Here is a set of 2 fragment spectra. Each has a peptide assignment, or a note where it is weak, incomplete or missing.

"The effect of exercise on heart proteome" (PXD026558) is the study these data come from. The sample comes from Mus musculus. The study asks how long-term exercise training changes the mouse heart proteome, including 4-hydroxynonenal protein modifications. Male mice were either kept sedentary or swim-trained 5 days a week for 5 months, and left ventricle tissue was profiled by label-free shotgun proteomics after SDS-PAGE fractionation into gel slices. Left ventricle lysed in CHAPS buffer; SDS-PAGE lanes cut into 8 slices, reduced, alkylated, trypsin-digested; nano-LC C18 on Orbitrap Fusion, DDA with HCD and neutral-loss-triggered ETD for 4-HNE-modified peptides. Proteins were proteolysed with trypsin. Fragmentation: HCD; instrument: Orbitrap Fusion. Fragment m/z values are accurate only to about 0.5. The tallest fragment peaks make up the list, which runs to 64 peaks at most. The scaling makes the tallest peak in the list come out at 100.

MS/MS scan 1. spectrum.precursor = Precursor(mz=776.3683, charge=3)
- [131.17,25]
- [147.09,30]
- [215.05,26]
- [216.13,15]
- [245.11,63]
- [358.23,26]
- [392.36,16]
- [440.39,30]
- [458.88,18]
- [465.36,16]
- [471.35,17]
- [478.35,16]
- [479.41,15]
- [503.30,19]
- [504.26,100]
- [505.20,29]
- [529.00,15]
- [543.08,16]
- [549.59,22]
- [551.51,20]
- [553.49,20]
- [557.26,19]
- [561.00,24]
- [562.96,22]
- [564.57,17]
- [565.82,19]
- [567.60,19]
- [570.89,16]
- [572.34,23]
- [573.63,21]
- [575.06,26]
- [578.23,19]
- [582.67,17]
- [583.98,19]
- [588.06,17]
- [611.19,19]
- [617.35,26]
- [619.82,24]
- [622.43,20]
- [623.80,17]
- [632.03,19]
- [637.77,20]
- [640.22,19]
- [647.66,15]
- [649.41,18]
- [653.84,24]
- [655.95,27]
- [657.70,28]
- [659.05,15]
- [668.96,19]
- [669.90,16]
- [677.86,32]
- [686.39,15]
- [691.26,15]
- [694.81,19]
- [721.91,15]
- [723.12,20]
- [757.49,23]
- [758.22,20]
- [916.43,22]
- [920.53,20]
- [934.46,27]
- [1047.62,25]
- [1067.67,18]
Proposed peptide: NTEINFQLGIEFDEVTADDR isolated at M+1 25%
Marked peaks: 572.34 [b5], 920.53 [y8], 565.82 [b10^2+], 1067.67 [b19-H2O^2+ or y9]

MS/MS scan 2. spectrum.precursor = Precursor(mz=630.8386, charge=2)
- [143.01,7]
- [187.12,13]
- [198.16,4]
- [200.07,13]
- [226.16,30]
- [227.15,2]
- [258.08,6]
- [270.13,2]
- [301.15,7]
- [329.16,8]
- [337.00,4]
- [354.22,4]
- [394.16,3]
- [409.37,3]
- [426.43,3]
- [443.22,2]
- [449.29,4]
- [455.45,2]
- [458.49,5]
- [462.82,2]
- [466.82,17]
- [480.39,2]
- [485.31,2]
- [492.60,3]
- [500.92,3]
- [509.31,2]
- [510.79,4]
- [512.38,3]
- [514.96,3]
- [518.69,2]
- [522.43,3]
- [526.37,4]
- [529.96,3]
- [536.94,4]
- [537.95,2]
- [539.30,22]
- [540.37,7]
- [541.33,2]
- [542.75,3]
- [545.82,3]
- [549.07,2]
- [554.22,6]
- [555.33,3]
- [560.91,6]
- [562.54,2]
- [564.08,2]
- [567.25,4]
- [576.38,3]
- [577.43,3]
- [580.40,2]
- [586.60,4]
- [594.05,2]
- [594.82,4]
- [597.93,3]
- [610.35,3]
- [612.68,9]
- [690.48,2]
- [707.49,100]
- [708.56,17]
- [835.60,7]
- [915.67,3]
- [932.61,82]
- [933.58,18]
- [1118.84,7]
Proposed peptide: AAGEPQPAPAPVR 99%
Elemental formula: C55H89N17O17; Backbone bonds with an ion: 7 of 12; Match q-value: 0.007; Residues whose order the peaks leave open: P9-R13
Marked peaks: 707.49 [y7], 932.61 [y9], 539.30 [y5], 933.58 [y9 13C], 708.56 [y7 13C], 466.82 [y9^2+], 200.07 [b3], 329.16 [b4], 835.60 [y8], 301.15 [a4], 540.37 [y5 13C], 143.01 [b2], 554.22 [b6], 610.35 [y6], 690.48 [y7-NH3]